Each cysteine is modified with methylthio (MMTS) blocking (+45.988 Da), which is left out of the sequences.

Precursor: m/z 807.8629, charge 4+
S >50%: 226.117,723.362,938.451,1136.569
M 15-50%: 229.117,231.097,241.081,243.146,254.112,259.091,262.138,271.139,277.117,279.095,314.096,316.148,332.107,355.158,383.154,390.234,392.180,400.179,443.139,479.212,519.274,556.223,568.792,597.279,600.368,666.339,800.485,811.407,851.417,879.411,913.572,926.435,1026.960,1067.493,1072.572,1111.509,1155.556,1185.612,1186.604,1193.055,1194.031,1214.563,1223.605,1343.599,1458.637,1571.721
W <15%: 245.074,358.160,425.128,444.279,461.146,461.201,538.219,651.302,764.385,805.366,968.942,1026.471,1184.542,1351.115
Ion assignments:
262.138 y2+
390.234 y3+
519.274 y4+
666.339 y5+
723.362 y6+
851.417 y7+
938.451 y8+
1067.493 y9+
1214.563 y10+
1343.599 y11+
1458.637 y12+
1571.721 y13+
968.942 y16++
1111.509 y19++
271.139 b3+
400.179 b4+
254.112 b3-NH3+
383.154 b4-NH3+
243.146 a3+
229.117 int. VE
231.097 int. EE-CO
241.081 int. EE-H2O
245.074 int. DE
259.091 int. EE
277.117 int. EF
314.096 int. ESD-H2O
316.148 int. SDL
332.107 int. ESD
358.160 int. VEE
392.180 int. DLY
461.146 int. EESD
479.212 int. SDLY
Peptide matches:
* GNVEESDLYGIDHDLIDEFESQGFEKDK | 90%
Modifications: none; Chemical formula: C140H206N34O54; Theoretical neutral mass: 3227.4419 Da; Intensity explained: 53%; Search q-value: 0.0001; Measured neutral mass: 3227.422 Da; Residues the ladder does not order: G1-V3, E5-Y9, G10-D12, H13-L15, D27-K28

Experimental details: Sample origin: Saccharomyces cerevisiae. Sample conditions: material: whole cell lysate, affinity pulldown eluate; medium: YPD; time: mid-exponential phase. The enzyme used for digestion was trypsin. Analysis was carried out on Q Exactive.